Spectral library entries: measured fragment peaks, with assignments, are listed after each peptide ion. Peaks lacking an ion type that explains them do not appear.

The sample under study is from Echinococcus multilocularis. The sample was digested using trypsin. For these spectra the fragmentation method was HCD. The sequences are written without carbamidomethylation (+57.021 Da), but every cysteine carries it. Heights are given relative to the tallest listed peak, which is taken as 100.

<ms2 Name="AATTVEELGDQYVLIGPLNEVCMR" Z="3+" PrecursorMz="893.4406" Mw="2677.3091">
<moz>1301.675 1260.579 1188.589 1115.520 1097.504 1075.500 1018.481 921.425 815.411 808.341 694.299 565.257 538.258 509.742 466.189 426.238 327.168 325.187 227.175 226.118 211.144 201.123 199.180</moz>
<intensity>20 6 38 16 6 100 77 9 8 26 8 15 6 13 10 12 13 5 9 8 9 8 9</intensity>
<label>"y11" "b12-H2O" "y10" "b11" "b11-H2O" "y9" "y8" "y7" "b8" "y6" "y5" "y4" "y9++" "y8++" "y3" "b5-H2O" "b4-H2O" "internal PLN" "internal LI" "b3-H2O" "internal PL" "internal TV" "internal LI-CO"</label>
</ms2>
Certainty: 0.99

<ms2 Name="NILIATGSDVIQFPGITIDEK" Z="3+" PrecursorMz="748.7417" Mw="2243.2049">
<moz>1130.571 1019.539 984.539 885.469 872.472 854.451 775.419 772.401 757.414 605.315 597.324 504.266 454.302 436.739 391.181 369.215 361.136 341.219 276.157 268.165 258.146 242.149 228.134 227.175 200.139 199.180 155.082</moz>
<intensity>15 31 8 13 100 8 18 8 7 25 19 9 15 12 14 8 9 57 14 11 13 10 59 6 78 7 21</intensity>
<label>"y10-NH3" "y9" "b10" "b9" "y8" "y8-H2O" "y7" "y14-H2O++" "y7-H2O" "y5" "internal PGITID" "y4" "b4" "y8++" "y3" "internal PGIT" "internal TGSD" "b3" "y2" "internal PGI" "y2-H2O" "internal IQ" "b2" "internal IL" "a2" "internal IL-CO" "internal PG"</label>
</ms2>
Certainty: 0.99

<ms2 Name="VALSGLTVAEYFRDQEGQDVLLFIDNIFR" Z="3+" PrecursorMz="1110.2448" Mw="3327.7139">
<moz>1549.833 1523.757 1523.260 1480.240 1479.744 1394.691 1364.753 1344.667 1344.168 1294.633 1259.126 1249.731 1194.607 1150.660 1037.577 924.493 777.425 664.341 624.372 549.314 428.250 410.239 400.256 371.229 353.217 329.181 322.186 284.196 272.160 258.144 240.134</moz>
<intensity>15 48 23 39 18 43 13 50 28 58 20 37 23 50 61 85 39 33 25 100 30 13 13 15 13 17 14 18 14 19 13</intensity>
<label>"y13" "y26++ iso1" "y26++" "y25++ iso1" "y25++" "y23++" "y11" "y22++ iso1" "y22++" "y21++" "y20++" "y10" "y19++" "y9" "y8" "y7" "y6" "y5" "b7-H2O" "y4" "b5" "b5-H2O" "a5" "b4" "b4-H2O" "internal ALSG" "y2" "b3" "internal ALS" "internal LSG" "internal LSG-H2O"</label>
</ms2>
Certainty: 0.99